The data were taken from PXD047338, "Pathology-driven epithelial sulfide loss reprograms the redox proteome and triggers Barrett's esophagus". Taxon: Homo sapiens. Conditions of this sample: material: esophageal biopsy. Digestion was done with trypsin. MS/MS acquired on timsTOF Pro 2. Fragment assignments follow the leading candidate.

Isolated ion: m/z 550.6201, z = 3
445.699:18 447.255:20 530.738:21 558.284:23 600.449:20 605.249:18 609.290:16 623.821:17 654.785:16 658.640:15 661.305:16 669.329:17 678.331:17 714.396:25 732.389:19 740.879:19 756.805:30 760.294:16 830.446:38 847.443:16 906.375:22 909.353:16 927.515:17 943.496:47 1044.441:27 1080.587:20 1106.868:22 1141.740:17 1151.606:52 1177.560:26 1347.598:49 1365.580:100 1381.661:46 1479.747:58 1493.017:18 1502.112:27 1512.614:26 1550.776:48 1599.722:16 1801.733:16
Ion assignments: y7 at 943.496, y8 at 1080.587, y9 at 1151.606, y12 at 1479.747, y13 at 1550.776
Putative peptide: VAVNDAHLLQYNHR
Est. probability: 90%
Close rivals: none close
Mods: none | Chemical formula: C72H112N24O21 | Theoretical neutral mass: 1648.8434 Da | Precursor error: -3.0 ppm | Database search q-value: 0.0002 | Source protein: Galectin-3 (LGALS3, P17931) | Location: 211-224 | Measured neutral mass: 1648.838 Da